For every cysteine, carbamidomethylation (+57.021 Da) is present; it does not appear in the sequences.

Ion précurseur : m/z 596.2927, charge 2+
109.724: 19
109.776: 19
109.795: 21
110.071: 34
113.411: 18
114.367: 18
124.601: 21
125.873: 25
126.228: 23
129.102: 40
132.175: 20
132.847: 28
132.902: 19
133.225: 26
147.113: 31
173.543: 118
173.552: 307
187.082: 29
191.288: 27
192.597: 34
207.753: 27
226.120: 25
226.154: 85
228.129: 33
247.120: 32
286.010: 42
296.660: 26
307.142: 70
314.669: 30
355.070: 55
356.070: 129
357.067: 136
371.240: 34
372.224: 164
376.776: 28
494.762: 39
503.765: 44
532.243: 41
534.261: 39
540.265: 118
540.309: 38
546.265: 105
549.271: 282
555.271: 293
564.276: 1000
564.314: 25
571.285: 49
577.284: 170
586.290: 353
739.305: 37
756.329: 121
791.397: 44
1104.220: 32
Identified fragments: y1+ +K 147.113, y4+ +ESW 549.271, b6+ 586.290, y1-H2O+ 129.102, y4-NH3+ 532.243
Ranking:
  NVPAGFGESWK 85%
Mods: none | Molecular formula: C55H78N14O16 | Share of listed intensity explained: 16% | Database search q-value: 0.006 | Protein match: Uracil-DNA glycosylase (Ung, P97931) | Protein positions: 82-92 | Order not fixed by the main ion series: N1-F6, E8-W10

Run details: The specimen is from Mus musculus. Sample conditions: material: macrophage protein extract; treatment: LPS stimulation overnight; dose: 500 ng/ml LPS; extract: immunoprecipitation with biotinylated monoclonal antibody. The peptides result from digestion with trypsin. Instrument used: Orbitrap Fusion Lumos. Fragmentation used: HCD.